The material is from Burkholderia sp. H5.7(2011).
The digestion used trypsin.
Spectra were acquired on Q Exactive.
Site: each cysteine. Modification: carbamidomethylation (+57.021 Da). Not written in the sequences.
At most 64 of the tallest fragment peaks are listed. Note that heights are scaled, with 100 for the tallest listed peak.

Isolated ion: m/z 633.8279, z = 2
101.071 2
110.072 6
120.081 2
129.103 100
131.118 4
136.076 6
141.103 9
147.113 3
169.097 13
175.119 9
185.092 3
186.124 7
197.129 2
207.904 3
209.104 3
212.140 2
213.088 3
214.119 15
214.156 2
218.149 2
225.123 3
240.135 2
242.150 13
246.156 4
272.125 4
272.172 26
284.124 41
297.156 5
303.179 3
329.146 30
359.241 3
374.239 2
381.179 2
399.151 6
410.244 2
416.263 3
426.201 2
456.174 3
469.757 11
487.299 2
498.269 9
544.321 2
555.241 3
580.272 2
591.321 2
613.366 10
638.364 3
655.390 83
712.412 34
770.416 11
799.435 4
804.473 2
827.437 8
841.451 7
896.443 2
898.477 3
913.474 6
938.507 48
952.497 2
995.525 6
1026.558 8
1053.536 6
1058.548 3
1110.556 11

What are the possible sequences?
VGDPADPAQVARA 99%

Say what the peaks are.
101.071,Imm-Q
129.103,a2+
246.156,y2+
272.125,b3+
284.124,internal-DPA
297.156,internal-PAQ
381.179,internal-PADP
399.151,internal-DPAD
416.263,y4+
498.269,y10++
544.321,y5+
555.241,b6+
580.272,internal-PADPAQ
712.412,y7+
827.437,y8+
898.477,y9+
995.525,y10+
1110.556,y11+

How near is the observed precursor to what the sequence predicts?
The computed m/z is 633.8255; the error is therefore +3.8 ppm.

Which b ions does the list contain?
b3 and b6.

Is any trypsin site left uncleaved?
The chain stayed uncut after R12, which makes 1.

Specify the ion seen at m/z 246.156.
Identity of m/z 246.156: y2+ - the last 2 residues (RA), charge 1+.